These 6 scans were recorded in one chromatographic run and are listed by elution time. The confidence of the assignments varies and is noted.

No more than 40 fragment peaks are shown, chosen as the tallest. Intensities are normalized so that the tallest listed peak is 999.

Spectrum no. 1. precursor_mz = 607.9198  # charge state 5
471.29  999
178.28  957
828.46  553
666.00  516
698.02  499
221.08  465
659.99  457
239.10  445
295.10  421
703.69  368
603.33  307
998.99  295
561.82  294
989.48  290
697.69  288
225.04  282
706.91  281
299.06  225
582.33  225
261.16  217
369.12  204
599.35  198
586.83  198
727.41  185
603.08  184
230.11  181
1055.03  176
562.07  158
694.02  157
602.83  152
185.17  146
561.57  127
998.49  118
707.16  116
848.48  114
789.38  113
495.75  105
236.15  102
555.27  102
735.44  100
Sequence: LAHM[Oxidation]VDDKLHARSTGPYSLVTQQPLGGK
Estimated probability: 0.90
Runners-up: nothing close
Peak labels: 261.16 is y(3), 471.29 is y(5), 236.15 is y(5)²⁺, 599.35 is y(6), 727.41 is y(7), 828.46 is y(8), 998.49 is b(18)²⁺, 666.00 is b(18)³⁺, 1055.03 is b(19)²⁺, 703.69 is b(19)³⁺, 582.33 is y(6)-NH3, 989.48 is b(18)-H2O²⁺

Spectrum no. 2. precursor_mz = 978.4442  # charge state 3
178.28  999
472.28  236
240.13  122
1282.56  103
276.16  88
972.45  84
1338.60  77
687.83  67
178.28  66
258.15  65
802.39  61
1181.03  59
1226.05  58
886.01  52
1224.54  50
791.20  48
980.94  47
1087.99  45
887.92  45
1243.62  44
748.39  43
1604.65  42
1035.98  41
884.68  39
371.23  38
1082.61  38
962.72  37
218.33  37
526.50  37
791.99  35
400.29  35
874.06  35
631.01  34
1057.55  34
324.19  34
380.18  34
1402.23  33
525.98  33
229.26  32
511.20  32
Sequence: EKLDSGEVDADGDIDMGEDKENVPVEK
Estimated probability: 0.90
Runners-up: nothing close
Peak labels: 276.16 is y(2), 472.28 is y(4), 1057.55 is y(9), 1243.62 is y(11), 687.83 is y(12)²⁺, 887.92 is y(16)²⁺, 980.94 is y(18)²⁺, 1087.99 is y(20)²⁺, 1181.03 is y(22)²⁺, 1224.54 is y(23)²⁺, 1338.60 is y(25)²⁺, 258.15 is b(2), 371.23 is b(3), 380.18 is b(7)²⁺, 240.13 is b(2)-H2O, 972.45 is p-H2O³⁺

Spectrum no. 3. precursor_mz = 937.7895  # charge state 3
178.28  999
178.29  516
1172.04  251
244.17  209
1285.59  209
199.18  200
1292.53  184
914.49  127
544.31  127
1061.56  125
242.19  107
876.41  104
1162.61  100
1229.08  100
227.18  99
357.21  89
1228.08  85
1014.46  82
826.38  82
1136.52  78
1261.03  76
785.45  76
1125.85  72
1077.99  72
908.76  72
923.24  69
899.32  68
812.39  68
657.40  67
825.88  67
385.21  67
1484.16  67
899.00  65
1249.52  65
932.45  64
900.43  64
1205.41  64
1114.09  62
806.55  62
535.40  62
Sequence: LKDLAEEREEEC[Carbamidomethyl]FTFEQITAQPK
Estimated probability: 0.90
Runners-up: nothing close
Peak labels: 244.17 is y(2), 544.31 is y(5), 657.40 is y(6), 785.45 is y(7), 914.49 is y(8), 1061.56 is y(9), 1162.61 is y(10), 1228.08 is y(20)²⁺, 1285.59 is y(21)²⁺, 242.19 is b(2), 357.21 is b(3), 1077.99 is b(17)²⁺

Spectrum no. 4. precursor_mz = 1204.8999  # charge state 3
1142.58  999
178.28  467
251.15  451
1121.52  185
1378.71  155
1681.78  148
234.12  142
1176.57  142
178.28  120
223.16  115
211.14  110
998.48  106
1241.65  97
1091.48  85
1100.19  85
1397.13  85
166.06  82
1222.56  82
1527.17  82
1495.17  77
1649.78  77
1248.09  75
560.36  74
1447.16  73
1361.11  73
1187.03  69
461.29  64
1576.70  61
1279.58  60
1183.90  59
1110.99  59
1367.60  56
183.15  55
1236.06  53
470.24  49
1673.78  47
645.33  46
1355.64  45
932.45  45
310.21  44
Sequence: LHPLVC[Carbamidomethyl]TAYNADFDGDQM[Oxidation]AVHVPLSAEAQAEAR
Estimated probability: 0.90
Runners-up: nothing close
Peak labels: 645.33 is y(6), 932.45 is y(9), 1142.58 is y(11), 1241.65 is y(12), 1378.71 is y(13), 998.48 is y(19)²⁺, 1222.56 is y(23)²⁺, 1279.58 is y(24)²⁺, 1361.11 is y(25)²⁺, 1447.16 is y(27)²⁺, 1527.17 is y(28)²⁺, 1576.70 is y(29)²⁺, 1681.78 is y(31)²⁺, 1121.52 is y(31)³⁺, 251.15 is b(2), 461.29 is b(4), 560.36 is b(5), 1355.64 is b(12), 1236.06 is b(22)²⁺, 1495.17 is y(28)-CH4SO²⁺, 1649.78 is y(31)-CH4SO²⁺, 223.16 is a(2), 183.15 is internal PL-CO, 211.14 is internal PL, 310.21 is internal PLV, 470.24 is internal PLVC[Carbamidomethyl]

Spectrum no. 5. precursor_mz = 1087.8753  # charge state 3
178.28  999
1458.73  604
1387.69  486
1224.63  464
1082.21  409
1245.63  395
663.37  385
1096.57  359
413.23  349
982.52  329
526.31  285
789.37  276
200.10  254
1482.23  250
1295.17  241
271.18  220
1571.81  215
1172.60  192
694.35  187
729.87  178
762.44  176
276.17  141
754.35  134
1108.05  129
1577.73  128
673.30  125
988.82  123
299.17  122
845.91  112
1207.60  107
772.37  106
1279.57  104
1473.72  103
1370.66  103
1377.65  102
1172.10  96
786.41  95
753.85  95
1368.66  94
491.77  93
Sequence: AGAVGEGMVFKNTDEALLAYQNGYVHLHTR
Estimated probability: 0.99
Runners-up: nothing close
Peak labels: 276.17 is y(2), 413.23 is y(3), 526.31 is y(4), 663.37 is y(5), 762.44 is y(6), 982.52 is y(8), 491.77 is y(8)²⁺, 1096.57 is y(9), 1224.63 is y(10), 1387.69 is y(11), 694.35 is y(11)²⁺, 1458.73 is y(12), 729.87 is y(12)²⁺, 1571.81 is y(13), 786.41 is y(13)²⁺, 1108.05 is y(19)²⁺, 1172.10 is y(20)²⁺, 1245.63 is y(21)²⁺, 1295.17 is y(22)²⁺, 1482.23 is y(26)²⁺, 200.10 is b(3), 299.17 is b(4), 673.30 is b(8), 772.37 is b(9), 1377.65 is b(14), 753.85 is b(15)²⁺, 1577.73 is b(16), 789.37 is b(16)²⁺, 845.91 is b(17)²⁺, 1368.66 is b(26)²⁺, 1207.60 is y(10)-NH3, 1370.66 is y(11)-NH3, 1473.72 is y(26)-NH3²⁺, 754.35 is b(9)-H2O, 271.18 is a(4), 1082.21 is p-NH3³⁺, 1172.60 is y(20)²⁺ isotope

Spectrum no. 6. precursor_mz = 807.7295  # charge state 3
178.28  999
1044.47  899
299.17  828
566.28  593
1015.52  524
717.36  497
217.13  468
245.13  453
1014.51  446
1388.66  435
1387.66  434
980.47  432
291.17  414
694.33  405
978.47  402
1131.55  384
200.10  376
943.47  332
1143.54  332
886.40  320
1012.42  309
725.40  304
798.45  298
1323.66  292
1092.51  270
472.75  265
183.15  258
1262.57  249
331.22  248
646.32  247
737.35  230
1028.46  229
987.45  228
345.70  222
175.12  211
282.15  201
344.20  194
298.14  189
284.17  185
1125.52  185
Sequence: [Gln->pyro-Glu]-QAVPLMNPEAPFVGTGM[Oxidation]EHVAAR
Estimated probability: 0.60
Runners-up: nothing close
Peak labels: 175.12 is y(1), 886.40 is y(8), 987.45 is y(9), 1143.54 is y(11), 1387.66 is y(13), 694.33 is y(13)²⁺, 282.15 is b(3), 737.35 is b(7), 1131.55 is b(11), 1125.52 is y(11)-H2O, 1044.47 is b(20)-NH3²⁺, 1388.66 is y(13) isotope

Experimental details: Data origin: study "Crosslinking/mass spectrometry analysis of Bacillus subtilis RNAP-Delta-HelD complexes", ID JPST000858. Crosslinking mass spectrometry was used to probe how binding of the delta subunit and HelD reshapes Bacillus subtilis RNA polymerase. RNAP purified from a helD/rpoE deletion strain was assembled alone, with delta, with HelD, or with both. Each complex was crosslinked with sulfo-SDA and analysed unfractionated and as size-exclusion fractions enriched for crosslinked peptides. Sulfo-SDA photo-crosslinking, SDS-PAGE band excision, in-gel digestion, StageTip desalting; 10% injected directly, 90% SEC-fractionated (Superdex Peptide); C18 nanoLC, Orbitrap Fusion Lumos DDA, HCD, charge 3-7+. The sample: organism: Bacillus subtilis; material: purified RNA polymerase complex; genotype: RNAP from helD and rpoE (delta) deletion strain; treatment: HelD added; extract: SEC-enriched crosslinked peptides; fraction: SEC fraction 6. Protein digestion was performed with trypsin. Instrument for these spectra: Orbitrap Fusion Lumos.